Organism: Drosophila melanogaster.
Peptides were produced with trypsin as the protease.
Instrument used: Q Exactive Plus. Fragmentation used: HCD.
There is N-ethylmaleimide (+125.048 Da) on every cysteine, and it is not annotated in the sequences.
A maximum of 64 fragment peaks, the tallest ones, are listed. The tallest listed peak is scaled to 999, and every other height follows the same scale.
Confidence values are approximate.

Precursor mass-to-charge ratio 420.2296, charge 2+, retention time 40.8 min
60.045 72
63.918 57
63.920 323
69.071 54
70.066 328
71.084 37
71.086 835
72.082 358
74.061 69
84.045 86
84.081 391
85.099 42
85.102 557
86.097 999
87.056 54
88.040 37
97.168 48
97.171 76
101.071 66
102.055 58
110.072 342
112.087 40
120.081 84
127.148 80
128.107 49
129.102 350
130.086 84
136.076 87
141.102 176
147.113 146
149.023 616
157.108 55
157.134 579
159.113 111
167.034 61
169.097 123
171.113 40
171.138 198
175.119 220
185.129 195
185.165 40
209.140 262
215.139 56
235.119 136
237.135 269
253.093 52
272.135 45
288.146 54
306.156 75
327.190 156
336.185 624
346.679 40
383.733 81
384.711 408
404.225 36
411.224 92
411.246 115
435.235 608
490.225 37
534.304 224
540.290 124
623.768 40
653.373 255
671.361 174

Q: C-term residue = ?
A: Arginine, i.e. R.

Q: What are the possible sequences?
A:
- APHVPYR (95%)

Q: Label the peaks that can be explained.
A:
mz,ion
336.185,y5^2+
435.235,y3
384.711,y6^2+
72.082,imm(V)
110.072,imm(H)
70.066,imm(P)
534.304,y4
175.119,y1
141.102,a2
671.361,y5
169.097,b2
411.224,precursor-18^2+
136.076,imm(Y)
306.156,b3
157.108,y1-18
288.146,b3-18
112.087,imm(R-17)

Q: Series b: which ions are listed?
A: b2 and b3.